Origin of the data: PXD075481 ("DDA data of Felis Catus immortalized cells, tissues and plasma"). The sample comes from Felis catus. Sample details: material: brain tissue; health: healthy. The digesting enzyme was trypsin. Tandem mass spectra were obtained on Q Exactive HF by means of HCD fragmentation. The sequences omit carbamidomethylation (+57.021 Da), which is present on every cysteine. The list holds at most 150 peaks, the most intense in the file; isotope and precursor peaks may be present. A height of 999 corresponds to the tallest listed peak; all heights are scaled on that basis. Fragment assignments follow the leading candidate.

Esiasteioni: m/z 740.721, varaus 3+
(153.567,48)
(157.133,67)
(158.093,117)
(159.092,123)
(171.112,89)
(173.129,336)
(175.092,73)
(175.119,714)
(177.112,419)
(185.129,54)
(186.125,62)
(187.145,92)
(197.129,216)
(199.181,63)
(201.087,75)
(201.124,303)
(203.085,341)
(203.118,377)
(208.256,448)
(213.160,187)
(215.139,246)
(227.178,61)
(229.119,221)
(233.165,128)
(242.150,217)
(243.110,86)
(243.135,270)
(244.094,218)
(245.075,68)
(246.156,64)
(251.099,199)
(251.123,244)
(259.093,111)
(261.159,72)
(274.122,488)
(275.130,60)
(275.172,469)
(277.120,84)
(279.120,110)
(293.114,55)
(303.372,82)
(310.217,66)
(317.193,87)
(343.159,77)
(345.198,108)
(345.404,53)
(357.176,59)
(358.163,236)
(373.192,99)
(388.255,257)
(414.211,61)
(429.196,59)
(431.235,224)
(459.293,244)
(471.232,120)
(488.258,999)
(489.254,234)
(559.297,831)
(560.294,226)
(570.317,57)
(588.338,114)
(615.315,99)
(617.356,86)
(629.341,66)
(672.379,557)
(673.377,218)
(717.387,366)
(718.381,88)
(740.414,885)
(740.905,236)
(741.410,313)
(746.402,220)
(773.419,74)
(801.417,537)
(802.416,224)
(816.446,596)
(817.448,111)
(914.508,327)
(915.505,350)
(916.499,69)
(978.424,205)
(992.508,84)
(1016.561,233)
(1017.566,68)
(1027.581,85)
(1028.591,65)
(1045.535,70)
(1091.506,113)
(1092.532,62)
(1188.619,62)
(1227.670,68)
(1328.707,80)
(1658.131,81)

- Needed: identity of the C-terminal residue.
  Lysine, written K.

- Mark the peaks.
  275.172 (y3), 388.255 (y4), 459.293 (y5), 588.338 (y6), 717.387 (y7), 816.446 (y8), 915.505 (y9), 1016.561 (y10), 279.120 (b2), 978.424 (b8), 1091.506 (b9), 201.124 (y2-17), 570.317 (y6-18), 251.123 (a2), 242.150 (int. AIG), 343.159 (int. VDQ), 357.176 (int. DQL), 358.163 (int. LDE), 429.196 (int. VEEA), 817.448 (y8 M+1), 1017.566 (y10 M+1)

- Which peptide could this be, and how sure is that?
  FMVDQLDEILTVVEEAIGAK
How sure: near certain

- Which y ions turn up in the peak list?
  y3, y4, y5, y6, y7, y8, y9 and y10.

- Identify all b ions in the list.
  b2, b8 and b9.

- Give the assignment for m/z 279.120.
  The identity of the m/z 279.120 peak is b2: the first 2 residues (FM), charge 1+.

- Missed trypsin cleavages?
  It has none.